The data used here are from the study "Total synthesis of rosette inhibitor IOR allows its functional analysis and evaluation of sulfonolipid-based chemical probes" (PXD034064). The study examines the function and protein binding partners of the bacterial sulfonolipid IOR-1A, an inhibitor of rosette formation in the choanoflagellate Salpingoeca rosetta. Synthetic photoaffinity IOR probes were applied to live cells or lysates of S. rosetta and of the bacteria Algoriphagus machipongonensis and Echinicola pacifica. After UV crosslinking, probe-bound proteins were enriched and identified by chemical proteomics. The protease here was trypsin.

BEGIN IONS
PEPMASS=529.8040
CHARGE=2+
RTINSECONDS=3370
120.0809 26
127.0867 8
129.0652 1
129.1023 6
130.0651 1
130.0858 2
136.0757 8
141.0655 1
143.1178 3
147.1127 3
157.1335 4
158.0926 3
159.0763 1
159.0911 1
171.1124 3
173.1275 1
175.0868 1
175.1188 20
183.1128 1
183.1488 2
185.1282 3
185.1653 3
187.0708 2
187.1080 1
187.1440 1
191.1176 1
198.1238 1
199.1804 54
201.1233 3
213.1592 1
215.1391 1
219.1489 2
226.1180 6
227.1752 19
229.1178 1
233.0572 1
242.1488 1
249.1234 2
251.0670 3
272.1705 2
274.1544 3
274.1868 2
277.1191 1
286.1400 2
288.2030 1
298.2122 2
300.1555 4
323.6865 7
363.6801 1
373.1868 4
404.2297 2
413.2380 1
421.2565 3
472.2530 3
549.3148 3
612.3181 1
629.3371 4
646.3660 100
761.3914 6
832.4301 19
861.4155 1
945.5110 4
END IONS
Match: LLADPQFVR
Confidence in the match: confident
Also possible: none
Modifications: none
Molecular formula: C49H79N13O13
Mass error: +1.3 ppm
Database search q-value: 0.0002
Source protein: Branched-chain-amino-acid aminotransferase (PTSG_11591, F2TWL1)
Residues: 212-220
Residues the ladder does not order: none
Matched peaks:
| m/z | ion |
|---|---|
| 646.3660 | y5 |
| 199.1804 | a2 |
| 120.0809 | Imm-F |
| 175.1188 | y1 |
| 227.1752 | b2 |
| 832.4301 | y7 |
| 323.6865 | y5²⁺ |
| 226.1180 | PQ internal |
| 761.3914 | y6 |
| 945.5110 | y8 |
| 373.1868 | PQF internal |
| 300.1555 | LAD internal |
| 629.3371 | y5-NH3 |
| 157.1335 | LA-CO internal |
| 185.1282 | LA internal |
| 549.3148 | y4 |
| 472.2530 | PQFV internal |
| 158.0926 | y1-NH3 |
| 421.2565 | y3 |
| 187.0708 | AD internal |
| 274.1868 | y2 |
| 404.2297 | y3-NH3 |
| 298.2122 | b3 |
| 198.1238 | PQ-CO internal |
| 159.0763 | AD-CO internal |
| 413.2380 | b4 |